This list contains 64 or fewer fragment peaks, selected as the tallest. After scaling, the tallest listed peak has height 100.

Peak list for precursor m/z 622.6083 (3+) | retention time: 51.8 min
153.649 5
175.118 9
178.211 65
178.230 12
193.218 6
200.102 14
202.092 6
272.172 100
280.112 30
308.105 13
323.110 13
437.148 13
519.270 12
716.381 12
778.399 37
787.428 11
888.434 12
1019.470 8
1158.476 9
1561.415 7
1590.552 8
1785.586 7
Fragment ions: [(175.118, "y1+"), (272.172, "y2+"), (280.112, "a2+"), (308.105, "b2+"), (437.148, "b3+"), (888.434, "y6+"), (1019.470, "y7+")]
First choice: C(cam)FEPANQMVK(gg)C(cam)DPR [90%]
Mods: carbamidomethylation on C1, a diglycine remnant of ubiquitin on K10 and carbamidomethylation on C11; Formula: C76H120N24O25S3; Calculated monoisotopic mass: 1864.8019 Da; Precursor mass error: +0.6 ppm; Matched intensity: 45%; Bond coverage: 6 of 13; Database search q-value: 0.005; Specificity: one end was not made by the enzyme; Order not fixed by the main ion series: C1-F2, P4-Q7, V9-D12

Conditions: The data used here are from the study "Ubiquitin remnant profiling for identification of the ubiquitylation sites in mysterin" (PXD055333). organism=Homo sapiens. Recorded for this sample: strain: HEK293T; material: cells; genotype: mysterin RING finger mutant (H4014N) overexpression; extract: K-ε-GG ubiquitin remnant peptide enrichment. Digestion protease: trypsin. Spectra were acquired by HCD fragmentation; the instrument was Orbitrap Fusion Lumos.